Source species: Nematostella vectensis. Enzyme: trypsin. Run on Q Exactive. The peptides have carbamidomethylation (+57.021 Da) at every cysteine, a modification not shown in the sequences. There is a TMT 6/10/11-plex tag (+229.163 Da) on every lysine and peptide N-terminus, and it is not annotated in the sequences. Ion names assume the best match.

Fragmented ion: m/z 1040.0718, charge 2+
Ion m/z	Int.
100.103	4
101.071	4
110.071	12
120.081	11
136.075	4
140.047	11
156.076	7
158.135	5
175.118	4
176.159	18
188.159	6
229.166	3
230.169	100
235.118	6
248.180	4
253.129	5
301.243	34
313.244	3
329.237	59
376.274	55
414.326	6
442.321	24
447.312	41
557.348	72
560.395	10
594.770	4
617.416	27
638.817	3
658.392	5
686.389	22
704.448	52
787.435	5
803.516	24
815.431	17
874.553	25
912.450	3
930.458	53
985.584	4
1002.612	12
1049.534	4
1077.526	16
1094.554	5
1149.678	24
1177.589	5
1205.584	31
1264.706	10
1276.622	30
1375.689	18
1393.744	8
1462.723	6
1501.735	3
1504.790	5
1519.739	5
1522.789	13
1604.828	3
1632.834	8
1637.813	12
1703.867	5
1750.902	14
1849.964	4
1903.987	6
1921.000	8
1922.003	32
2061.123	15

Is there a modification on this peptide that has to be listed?
None to report.

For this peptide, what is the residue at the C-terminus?
Lysine (K)

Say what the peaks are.
immonium Q = 101.071, immonium F = 120.081, tag ion = 230.169, a_1 = 301.243, b_1 = 329.237, y_1 = 376.274, a_2 = 414.326, b_2 = 442.321, y_2 = 447.312, b_3 = 557.348, y_3 = 560.395, y_4 = 617.416, a_4 = 658.392, b_4 = 686.389, y_5 = 704.448, a_5 = 787.435, y_6 = 803.516, b_5 = 815.431, y_7 = 874.553, b_6-H2O = 912.450, b_6 = 930.458, y_8-NH3 = 985.584, y_8 = 1002.612, a_7 = 1049.534, b_7 = 1077.526, y_9 = 1149.678, a_8 = 1177.589, b_8 = 1205.584, y_10 = 1264.706, b_9 = 1276.622, b_10 = 1375.689, y_11 = 1393.744, b_11 = 1462.723, b_12-H2O = 1501.735, y_12-H2O = 1504.790, b_12 = 1519.739, y_12 = 1522.789, a_13 = 1604.828, b_13 = 1632.834, y_13 = 1637.813, b_14 = 1703.867, y_14 = 1750.902

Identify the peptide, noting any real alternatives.
VIDEEDFQAVSGLAK
Probability: 0.99
Could also be: -